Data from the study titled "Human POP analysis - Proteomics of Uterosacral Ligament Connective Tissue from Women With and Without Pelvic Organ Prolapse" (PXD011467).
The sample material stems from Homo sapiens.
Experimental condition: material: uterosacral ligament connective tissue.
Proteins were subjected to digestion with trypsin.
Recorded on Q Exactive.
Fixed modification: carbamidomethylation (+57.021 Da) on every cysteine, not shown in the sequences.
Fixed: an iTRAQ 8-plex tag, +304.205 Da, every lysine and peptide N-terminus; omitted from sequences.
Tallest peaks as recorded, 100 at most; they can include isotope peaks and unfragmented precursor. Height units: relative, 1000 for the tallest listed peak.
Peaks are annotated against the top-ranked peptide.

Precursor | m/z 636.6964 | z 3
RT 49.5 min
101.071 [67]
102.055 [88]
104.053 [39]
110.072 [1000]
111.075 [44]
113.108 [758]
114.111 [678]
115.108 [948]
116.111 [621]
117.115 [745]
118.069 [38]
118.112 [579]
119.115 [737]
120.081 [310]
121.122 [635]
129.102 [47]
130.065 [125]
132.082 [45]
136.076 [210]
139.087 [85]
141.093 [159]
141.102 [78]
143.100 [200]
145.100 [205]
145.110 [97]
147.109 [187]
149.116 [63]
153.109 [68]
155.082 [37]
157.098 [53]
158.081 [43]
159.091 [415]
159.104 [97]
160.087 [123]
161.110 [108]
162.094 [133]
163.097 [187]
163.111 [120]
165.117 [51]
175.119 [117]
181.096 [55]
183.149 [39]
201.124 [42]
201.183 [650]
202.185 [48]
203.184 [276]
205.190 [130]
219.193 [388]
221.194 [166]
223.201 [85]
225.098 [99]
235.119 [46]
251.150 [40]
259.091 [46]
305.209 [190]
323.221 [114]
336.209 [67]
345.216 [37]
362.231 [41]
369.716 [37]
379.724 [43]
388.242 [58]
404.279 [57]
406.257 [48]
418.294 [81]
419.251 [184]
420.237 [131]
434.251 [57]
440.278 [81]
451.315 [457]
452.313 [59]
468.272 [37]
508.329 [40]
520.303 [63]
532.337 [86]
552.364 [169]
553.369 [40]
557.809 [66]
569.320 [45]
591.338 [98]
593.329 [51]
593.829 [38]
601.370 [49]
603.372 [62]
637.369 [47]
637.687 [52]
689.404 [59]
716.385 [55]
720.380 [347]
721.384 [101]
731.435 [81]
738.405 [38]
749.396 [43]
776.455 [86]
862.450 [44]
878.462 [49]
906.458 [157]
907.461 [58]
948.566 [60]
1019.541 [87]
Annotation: 451.315: y1 +K, 552.364: y2 +T, 345.216: y3^2 +H, 776.455: y4 +S, 419.251: b1 +N, 520.303: b2 +T, 591.338: b3 +A, 720.380: b4 +E, 906.458: b5 +W, 1019.541: b6 +L, 336.209: y3-H2O^2, 379.724: y4-H2O^2, 878.462: a5, 102.055: imm(E), 110.072: imm(H), 159.091: imm(W), 305.209: tag ion, 113.108: reporter ion, 114.111: reporter ion, 115.108: reporter ion, 116.111: reporter ion, 117.115: reporter ion, 118.112: reporter ion, 119.115: reporter ion, 121.122: reporter ion, 111.075: imm(H)+i, 553.369: y2+i, 721.384: b4+i, 907.461: b5+i
Leading candidate: NTAEWLLSHTK
Estimated confidence: confident, 99%
Alternatives: n/a
Mods: only the fixed ones
Monoisotopic mass: 1907.0726 Da
Explained intensity: 58%
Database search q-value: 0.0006